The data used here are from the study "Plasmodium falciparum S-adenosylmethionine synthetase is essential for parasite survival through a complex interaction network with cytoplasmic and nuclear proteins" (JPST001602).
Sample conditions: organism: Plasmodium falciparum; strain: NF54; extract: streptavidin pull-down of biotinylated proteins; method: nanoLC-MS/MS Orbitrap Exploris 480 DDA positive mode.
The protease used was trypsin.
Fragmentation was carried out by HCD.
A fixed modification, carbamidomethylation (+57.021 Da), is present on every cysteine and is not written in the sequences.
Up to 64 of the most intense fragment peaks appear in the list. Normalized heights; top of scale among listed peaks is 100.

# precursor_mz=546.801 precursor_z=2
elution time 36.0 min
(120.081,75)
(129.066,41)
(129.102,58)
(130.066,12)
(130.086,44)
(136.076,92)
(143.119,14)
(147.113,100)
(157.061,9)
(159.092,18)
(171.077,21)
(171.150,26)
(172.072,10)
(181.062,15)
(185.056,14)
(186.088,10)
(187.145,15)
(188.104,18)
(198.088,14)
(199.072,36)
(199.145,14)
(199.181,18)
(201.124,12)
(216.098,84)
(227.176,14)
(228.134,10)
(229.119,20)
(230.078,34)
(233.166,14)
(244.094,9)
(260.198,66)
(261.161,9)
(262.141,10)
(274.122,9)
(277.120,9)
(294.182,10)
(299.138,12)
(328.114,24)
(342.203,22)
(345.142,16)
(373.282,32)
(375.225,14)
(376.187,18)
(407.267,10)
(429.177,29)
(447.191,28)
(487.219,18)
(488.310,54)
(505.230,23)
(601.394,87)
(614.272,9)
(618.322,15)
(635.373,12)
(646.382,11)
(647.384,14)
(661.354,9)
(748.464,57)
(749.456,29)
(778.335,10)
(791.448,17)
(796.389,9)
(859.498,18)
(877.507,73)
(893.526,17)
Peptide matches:
1. TNEFLDILK | confident, 99%
Modifications: none
Elemental formula: C50H81N11O16
Bonds covered: 7 of 8
Order taken from the database: T1-N2
Identified fragments:
(120.081,75) = imm F
(129.066,41) = ?
(129.102,58) = y1-H2O
(130.066,12) = ?
(130.086,44) = y1-NH3
(136.076,92) = ?
(143.119,14) = ?
(147.113,100) = y1
(157.061,9) = ?
(159.092,18) = ?
(171.077,21) = ?
(171.150,26) = ?
(172.072,10) = ?
(181.062,15) = ?
(185.056,14) = ?
(186.088,10) = ?
(187.145,15) = ?
(188.104,18) = a2
(198.088,14) = b2-H2O
(199.072,36) = b2-NH3
(199.145,14) = ?
(199.181,18) = internal IL-CO
(201.124,12) = internal LD-CO
(216.098,84) = b2
(227.176,14) = internal IL
(228.134,10) = ?
(229.119,20) = internal LD
(230.078,34) = ?
(233.166,14) = internal FL-CO
(244.094,9) = internal NE
(260.198,66) = y2
(261.161,9) = internal FL
(262.141,10) = ?
(274.122,9) = ?
(277.120,9) = internal EF
(294.182,10) = ?
(299.138,12) = ?
(328.114,24) = b3-NH3
(342.203,22) = internal LDI
(345.142,16) = b3
(373.282,32) = y3
(375.225,14) = ?
(376.187,18) = internal FLD
(407.267,10) = ?
(429.177,29) = ?
(447.191,28) = ?
(487.219,18) = ?
(488.310,54) = y4
(505.230,23) = internal EFLD
(601.394,87) = y5
(614.272,9) = ?
(618.322,15) = ?
(635.373,12) = ?
(646.382,11) = ?
(647.384,14) = ?
(661.354,9) = ?
(748.464,57) = y6
(749.456,29) = ?
(778.335,10) = ?
(791.448,17) = ?
(796.389,9) = ?
(859.498,18) = y7-H2O
(877.507,73) = y7
(893.526,17) = ?